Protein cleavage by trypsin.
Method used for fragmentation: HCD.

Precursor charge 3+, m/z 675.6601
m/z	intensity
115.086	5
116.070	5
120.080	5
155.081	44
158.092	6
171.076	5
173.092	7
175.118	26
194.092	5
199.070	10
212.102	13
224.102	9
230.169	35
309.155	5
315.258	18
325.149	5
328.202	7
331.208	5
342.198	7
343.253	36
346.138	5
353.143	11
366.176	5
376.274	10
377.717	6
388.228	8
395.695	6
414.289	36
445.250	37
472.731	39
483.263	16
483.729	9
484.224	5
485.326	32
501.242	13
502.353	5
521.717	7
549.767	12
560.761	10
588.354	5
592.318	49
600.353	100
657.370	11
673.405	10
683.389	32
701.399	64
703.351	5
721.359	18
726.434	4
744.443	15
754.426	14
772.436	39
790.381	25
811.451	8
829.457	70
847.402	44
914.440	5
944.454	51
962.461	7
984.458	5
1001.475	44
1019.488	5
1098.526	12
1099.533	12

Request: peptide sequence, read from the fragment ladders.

The neutral mass of the precursor (m/z 675.6601, 3+) is 2023.958 Da.

y ions, from the C-terminus, starting at water plus a proton (19.018):
y1 175.118: +156.100 = R
y(n) 331.208: +156.090 = possibly R, or G + V (order not shown)
y(n) 388.228: +57.020 = G
y(n) 445.250: +57.022 = G
y(n) 592.318: +147.068 = F
y(n) 721.359: +129.041 = E
Gap between the last y ion and the whole peptide (MH+): 1303.61 = residues left unassigned

Start at 1.007 (a proton) and follow the b series from the N-terminus:
b1 343.253: +342.246 = L/I with the terminal +229.16
b2 414.289: +71.036 = A
b3 485.326: +71.037 = A
b4 600.353: +115.027 = D
b5 701.399: +101.046 = T
b6 772.436: +71.037 = A
b7 829.457: +57.021 = G

Across the two ladders, b 829.457 to the complement of y 721.359: 475.16 = residues left unassigned

What the steps support is (tmt)-LAADTAG<475.16>EFGG<156.090>R; they leave the rest open. Any L could be I.

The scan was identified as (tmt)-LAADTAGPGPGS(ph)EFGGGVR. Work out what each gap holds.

PGPGS(ph) accounts for the 475.16 gap (calc. 475.147).
GV accounts for the 156.090 gap (calc. 156.090).
Its calculated mass is 2023.957 Da, and the precursor gives 2023.958.

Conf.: very strong
Annotated peaks: [(175.118, "y1"), (331.208, "y3"), (388.228, "y4"), (445.250, "y5"), (592.318, "y6"), (721.359, "y7"), (521.717, "y10++"), (343.253, "b1"), (414.289, "b2"), (485.326, "b3"), (600.353, "b4"), (701.399, "b5"), (772.436, "b6"), (829.457, "b7"), (158.092, "y1-NH3"), (703.351, "y7-H2O"), (790.381, "y8-H3PO4"), (395.695, "y8-H3PO4++"), (847.402, "y9-H3PO4"), (944.454, "y10-H3PO4"), (472.731, "y10-H3PO4++"), (1001.475, "y11-H3PO4"), (501.242, "y11-H3PO4++"), (1098.526, "y12-H3PO4"), (549.767, "y12-H3PO4++"), (683.389, "b5-H2O"), (754.426, "b6-H2O"), (811.451, "b7-H2O"), (315.258, "a1"), (673.405, "a5"), (744.443, "a6"), (155.081, "internal GP"), (173.092, "internal TA"), (212.102, "internal GPG"), (309.155, "internal GPGP"), (120.080, "imm F"), (230.169, "intact tag"), (1099.533, "y12-H3PO4 isotope")]